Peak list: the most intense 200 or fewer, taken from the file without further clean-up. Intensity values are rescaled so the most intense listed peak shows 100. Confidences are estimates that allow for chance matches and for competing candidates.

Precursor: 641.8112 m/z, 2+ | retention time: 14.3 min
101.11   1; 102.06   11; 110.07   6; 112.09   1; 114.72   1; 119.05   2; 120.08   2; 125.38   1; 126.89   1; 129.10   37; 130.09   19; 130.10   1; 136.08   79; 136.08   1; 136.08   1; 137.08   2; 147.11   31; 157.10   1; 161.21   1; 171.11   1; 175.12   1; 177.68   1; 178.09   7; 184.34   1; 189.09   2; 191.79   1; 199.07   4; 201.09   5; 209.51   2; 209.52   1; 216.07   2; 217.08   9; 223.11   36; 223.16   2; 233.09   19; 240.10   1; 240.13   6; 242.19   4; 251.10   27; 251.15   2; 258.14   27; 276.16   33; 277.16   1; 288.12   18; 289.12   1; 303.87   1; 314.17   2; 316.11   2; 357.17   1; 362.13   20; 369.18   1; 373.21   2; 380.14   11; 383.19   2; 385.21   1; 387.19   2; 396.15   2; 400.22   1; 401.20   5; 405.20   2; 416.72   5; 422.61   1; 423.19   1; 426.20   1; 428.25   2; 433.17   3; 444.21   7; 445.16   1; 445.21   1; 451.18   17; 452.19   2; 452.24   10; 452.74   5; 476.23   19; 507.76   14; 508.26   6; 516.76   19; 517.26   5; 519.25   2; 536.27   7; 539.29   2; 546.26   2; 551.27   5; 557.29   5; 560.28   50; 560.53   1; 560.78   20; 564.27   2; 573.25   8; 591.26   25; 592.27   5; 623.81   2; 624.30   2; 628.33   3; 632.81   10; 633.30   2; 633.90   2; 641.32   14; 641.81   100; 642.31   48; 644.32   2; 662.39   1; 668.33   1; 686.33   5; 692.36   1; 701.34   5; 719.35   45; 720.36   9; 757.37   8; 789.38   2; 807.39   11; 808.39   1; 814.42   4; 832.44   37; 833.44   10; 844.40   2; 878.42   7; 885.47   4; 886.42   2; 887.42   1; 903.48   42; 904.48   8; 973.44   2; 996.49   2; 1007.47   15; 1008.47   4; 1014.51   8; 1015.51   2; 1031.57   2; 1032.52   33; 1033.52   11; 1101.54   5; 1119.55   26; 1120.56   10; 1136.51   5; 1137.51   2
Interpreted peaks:
- 147.11: y1
- 276.16: y2
- 405.20: y3
- 476.23: y4
- 591.26: y5
- 719.35: y6
- 832.44: y7
- 416.72: y7 2+
- 903.48: y8
- 452.24: y8 2+
- 1032.52: y9
- 516.76: y9 2+
- 1119.55: y10
- 560.28: y10 2+
- 251.10: b2
- 380.14: b3
- 451.18: b4
- 564.27: b5
- 692.36: b6
- 807.39: b7
- 878.42: b8
- 1007.47: b9
- 1136.51: b10
- 129.10: y1-H2O
- 130.09: y1-NH3
- 258.14: y2-H2O
- 387.19: y3-H2O
- 573.25: y5-H2O
- 701.34: y6-H2O
- 814.42: y7-H2O
- 885.47: y8-H2O
- 1014.51: y9-H2O
- 507.76: y9-H2O 2+
- 1101.54: y10-H2O
- 551.27: y10-H2O 2+
- 233.09: b2-H2O
- 362.13: b3-H2O
- 433.17: b4-H2O
- 546.26: b5-H2O
- 789.38: b7-H2O
- 223.11: a2
- 423.19: a4
- 536.27: a5
- 632.81: precursor-H2O 2+
- 641.81: precursor 2+
- 189.09: int(SE-CO)
- 199.07: int(SE-H2O)
- 201.09: int(EA)
- 217.08: int(SE)
- 242.19: int(LK)
- 288.12: int(SEA)
- 314.17: int(EAL)
- 316.11: int(DAQ[Deamidated])
- 401.20: int(SEAL)
- 428.25: int(ALKD)
- 444.21: int(KDAQ[Deamidated])
- 445.16: int(DAQ[Deamidated]E)
- 101.11: immonium K
- 102.06: immonium E
- 136.08: immonium Y
- 130.10: y1-H2O isotope
- 137.08: immonium Y isotope
- 277.16: y2 isotope
- 289.12: int(SEA) isotope
- 445.21: int(KDAQ[Deamidated]) isotope
- 452.19: b4 isotope
- 452.74: y8 2+ isotope
- 508.26: y9-H2O 2+ isotope
- 517.26: y9 2+ isotope
- 560.78: y10 2+ isotope
- 592.27: y5 isotope
- 633.30: precursor-H2O 2+ isotope
- 642.31: precursor 2+ isotope
- 720.36: y6 isotope
- 808.39: b7 isotope
- 833.44: y7 isotope
- 904.48: y8 isotope
- 1008.47: b9 isotope
- 1015.51: y9-H2O isotope
- 1033.52: y9 isotope
- 1120.56: y10 isotope
- 1137.51: b10 isotope
Ranked matches:
1) YSEALKDAQ[Deamidated]EK - 99%
Mods: deamidation on Q9
Explained intensity: 90%
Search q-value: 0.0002
Stretches of unproven order: none

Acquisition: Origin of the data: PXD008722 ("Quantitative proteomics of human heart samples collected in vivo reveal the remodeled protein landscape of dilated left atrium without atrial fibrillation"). The analysed material came from Homo sapiens. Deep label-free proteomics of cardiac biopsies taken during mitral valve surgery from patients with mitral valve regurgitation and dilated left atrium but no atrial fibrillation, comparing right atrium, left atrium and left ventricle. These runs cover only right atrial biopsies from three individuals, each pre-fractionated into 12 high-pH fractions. The sample: material: right atrium biopsy; clinical group: mitral valve regurgitation; fraction: 6. The digestion used trypsin. Spectra were recorded on Q Exactive using HCD fragmentation.